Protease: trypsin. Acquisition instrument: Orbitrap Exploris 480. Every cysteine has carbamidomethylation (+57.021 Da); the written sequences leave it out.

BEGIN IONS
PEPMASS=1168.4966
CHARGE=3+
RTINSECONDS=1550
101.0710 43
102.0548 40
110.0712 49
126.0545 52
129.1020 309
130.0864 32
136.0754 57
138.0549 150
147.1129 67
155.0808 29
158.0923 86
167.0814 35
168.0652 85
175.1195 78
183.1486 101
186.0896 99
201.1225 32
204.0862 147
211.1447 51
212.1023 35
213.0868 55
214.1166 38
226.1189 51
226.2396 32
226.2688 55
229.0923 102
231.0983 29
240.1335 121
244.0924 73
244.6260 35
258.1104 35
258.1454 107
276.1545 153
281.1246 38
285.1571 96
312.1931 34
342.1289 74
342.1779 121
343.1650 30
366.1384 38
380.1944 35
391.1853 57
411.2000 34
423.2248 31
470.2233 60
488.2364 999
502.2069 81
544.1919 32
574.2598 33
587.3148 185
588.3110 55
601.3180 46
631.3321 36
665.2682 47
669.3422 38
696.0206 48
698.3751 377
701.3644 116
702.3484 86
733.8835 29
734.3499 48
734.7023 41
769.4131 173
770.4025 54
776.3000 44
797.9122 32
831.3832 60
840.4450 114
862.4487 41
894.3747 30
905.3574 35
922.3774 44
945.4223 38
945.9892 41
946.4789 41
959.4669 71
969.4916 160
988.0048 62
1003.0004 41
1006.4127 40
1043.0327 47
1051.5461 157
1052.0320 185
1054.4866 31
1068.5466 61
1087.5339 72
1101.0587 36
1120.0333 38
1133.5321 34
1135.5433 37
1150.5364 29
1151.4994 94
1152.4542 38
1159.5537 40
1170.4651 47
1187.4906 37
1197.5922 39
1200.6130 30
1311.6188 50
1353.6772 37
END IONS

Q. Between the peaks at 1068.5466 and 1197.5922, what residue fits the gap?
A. The gap comes to 129.0456. The residue that fits is glutamate (E), residue mass 129.0426.

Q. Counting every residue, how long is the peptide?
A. 30 residues.

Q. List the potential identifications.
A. NNLCYQETYGQETETDDMNEVEAAPIPDEK
Match probability: 99%
Lower-ranked matches: nothing close

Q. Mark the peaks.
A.
488.2364 y4
698.3751 y6
129.1020 y1-H2O
769.4131 y7
969.4916 y9
1051.5461 y10-NH3
276.1545 y2
240.1335 int AAP
342.1779 b3
840.4450 y8
258.1454 y2-H2O
229.0923 b2
183.1486 int PI-CO
502.2069 b4
342.1289 int PDE
244.0924 int NE
147.1129 y1
1068.5466 y10
470.2233 y4-H2O
391.1853 y3
136.0754 imm(Y)
213.0868 int PD
211.1447 int PI
1311.6188 y12
665.2682 b5
601.3180 y5
922.3774 b7
776.3000 b6-NH3
101.0710 imm(Q)
102.0548 imm(E)
1006.4127 b8-NH3
1197.5922 y11
905.3574 b7-NH3
258.1104 int QE
244.6260 y4 2+
130.0864 y1-NH3
423.2248 int PIPD
894.3747 a7
231.0983 int ET

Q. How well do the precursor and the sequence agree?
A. Theoretical m/z 1168.4961; mass error +0.4 ppm.

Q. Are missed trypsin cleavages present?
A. Zero.

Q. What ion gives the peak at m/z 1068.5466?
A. The ion y10 gives the peak at m/z 1068.5466; it corresponds to the last 10 residues (VEAAPIPDEK), charge 1+.